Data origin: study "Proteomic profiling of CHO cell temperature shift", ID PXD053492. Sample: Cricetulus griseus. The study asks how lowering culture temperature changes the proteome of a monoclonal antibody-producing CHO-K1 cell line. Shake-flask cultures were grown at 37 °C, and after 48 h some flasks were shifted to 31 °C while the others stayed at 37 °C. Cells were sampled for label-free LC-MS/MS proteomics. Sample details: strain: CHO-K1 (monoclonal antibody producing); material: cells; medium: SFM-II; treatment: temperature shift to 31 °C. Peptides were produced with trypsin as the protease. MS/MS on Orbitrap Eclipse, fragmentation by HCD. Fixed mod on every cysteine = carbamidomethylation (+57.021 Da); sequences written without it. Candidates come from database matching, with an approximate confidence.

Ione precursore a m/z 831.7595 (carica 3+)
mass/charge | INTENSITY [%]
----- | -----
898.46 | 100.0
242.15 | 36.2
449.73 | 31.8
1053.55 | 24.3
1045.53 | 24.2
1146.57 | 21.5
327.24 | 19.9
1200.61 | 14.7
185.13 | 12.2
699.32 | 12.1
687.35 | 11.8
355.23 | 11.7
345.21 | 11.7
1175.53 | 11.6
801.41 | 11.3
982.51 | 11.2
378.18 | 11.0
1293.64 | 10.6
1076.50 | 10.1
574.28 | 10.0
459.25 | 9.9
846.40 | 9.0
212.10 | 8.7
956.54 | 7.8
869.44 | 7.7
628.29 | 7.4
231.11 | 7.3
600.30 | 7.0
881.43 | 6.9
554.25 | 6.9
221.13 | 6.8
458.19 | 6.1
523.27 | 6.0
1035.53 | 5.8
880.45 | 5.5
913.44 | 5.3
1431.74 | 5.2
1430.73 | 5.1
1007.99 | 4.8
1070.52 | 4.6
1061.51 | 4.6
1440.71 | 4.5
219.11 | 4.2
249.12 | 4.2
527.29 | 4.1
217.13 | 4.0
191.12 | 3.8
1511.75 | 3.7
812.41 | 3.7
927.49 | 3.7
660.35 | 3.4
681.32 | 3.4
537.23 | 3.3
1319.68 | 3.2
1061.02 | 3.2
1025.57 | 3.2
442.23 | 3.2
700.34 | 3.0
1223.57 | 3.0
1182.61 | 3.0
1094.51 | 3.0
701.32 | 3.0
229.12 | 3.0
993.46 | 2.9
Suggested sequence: ALGLPSSGEGLAFFTFPNIDNPTK (confident)
PTMs: none
Molecular formula: C115H173N27O35
Calculated mass: 2492.2587 Da
Precursor mass error: -0.8 ppm
Cleavages seen: 15 of 23
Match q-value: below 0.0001
Fragment ions: y3 345.21, y4 459.25, y5 574.28, y7 801.41, y8 898.46, y8(2+) 449.73, y9 1045.53, y9(2+) 523.27, y10 1146.57, y11 1293.64, y12 1440.71, y13 1511.75, b2 185.13, b3 242.15, b4 355.23, b9 812.41, b10 869.44, b11 982.51, b12 1053.55, b13 1200.61, y4-NH3 442.23, y4-H2O(2+) 221.13, y8-H2O 880.45, y8-NH3 881.43, y20-H2O(2+) 1061.02, y20-NH3(2+) 1061.51, b12-H2O 1035.53, b13-H2O 1182.61, b15-H2O 1430.73, a4 327.24, a12 1025.57, AF-CO internal 191.12, PN internal 212.10, AF internal 219.11, ID internal 229.12, FT-H2O internal 231.11, FT internal 249.12, PSSGE internal 458.19, PNIDN internal 554.25, b15-H2O iso1 1431.74